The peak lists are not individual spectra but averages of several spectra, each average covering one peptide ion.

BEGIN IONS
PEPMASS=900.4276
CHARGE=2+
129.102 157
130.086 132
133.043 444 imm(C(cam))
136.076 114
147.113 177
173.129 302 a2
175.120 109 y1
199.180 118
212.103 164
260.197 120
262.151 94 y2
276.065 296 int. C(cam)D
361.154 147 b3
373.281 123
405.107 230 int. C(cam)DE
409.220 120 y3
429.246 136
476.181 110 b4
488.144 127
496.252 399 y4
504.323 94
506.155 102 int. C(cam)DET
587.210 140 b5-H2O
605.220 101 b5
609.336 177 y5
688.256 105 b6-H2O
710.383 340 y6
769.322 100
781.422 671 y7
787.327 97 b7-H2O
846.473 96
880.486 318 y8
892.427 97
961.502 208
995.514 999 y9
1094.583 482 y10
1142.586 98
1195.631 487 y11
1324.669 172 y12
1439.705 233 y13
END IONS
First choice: SLC(cam)DETVDVATLSFSR
Match confidence: 0.99
Also possible: nothing close
Modified residues: carbamidomethylation on C3
Chemical formula: C75H122N20O29S
Calculated monoisotopic mass: 1798.8407 Da
Bonds covered: 13 of 15

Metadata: This one is from Escherichia coli. Fragmentation was done with HCD.